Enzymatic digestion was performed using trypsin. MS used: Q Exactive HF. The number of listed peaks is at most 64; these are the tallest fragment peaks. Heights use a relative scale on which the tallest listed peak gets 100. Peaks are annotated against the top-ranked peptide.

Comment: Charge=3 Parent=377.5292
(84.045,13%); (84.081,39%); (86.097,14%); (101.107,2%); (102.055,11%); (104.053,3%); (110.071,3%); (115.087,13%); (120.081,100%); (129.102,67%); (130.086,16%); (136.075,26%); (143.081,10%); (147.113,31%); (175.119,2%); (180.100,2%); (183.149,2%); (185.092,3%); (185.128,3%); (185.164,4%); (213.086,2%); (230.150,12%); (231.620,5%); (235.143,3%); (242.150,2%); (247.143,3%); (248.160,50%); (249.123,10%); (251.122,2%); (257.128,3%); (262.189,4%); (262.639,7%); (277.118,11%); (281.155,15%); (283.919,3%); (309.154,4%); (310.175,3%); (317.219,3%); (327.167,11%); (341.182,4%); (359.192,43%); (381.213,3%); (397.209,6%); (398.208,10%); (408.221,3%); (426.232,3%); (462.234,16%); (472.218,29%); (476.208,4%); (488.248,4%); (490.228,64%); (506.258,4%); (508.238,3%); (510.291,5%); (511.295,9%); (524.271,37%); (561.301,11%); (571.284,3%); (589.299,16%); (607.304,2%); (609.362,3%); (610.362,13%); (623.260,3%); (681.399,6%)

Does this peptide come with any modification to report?
No modification to report.

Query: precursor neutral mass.
Subtract 1.00728 from the m/z and multiply the result by 3: 1129.566 Da.

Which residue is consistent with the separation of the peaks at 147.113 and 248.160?
Subtraction gives 101.047, which matches the residue mass of threonine (T) (101.048).

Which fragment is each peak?
imm F 120.081, y1-18 129.102, b4-18 490.228, y2 248.160, y3-18 359.192, imm K-17 84.081, y4 524.271, y1 147.113, imm Y 136.075, b5-18 589.299, y1-17 130.086, imm E-18 84.045, y2-18 230.150, internal FE 277.118, b3-18 327.167, a1 102.055, internal FE-28 249.123, y4(2+) 262.639, y4-18 506.258, b4 508.238, internal VF 247.143, imm K 101.107, b5 607.304, y3-18(2+) 180.100

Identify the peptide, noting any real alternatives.
ESKYVFETK
Reliability: very strong
Close rivals: none found

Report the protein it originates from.
Lipoprotein (BATR1942_21055, A0ABM5M4P2), residues 140 to 148.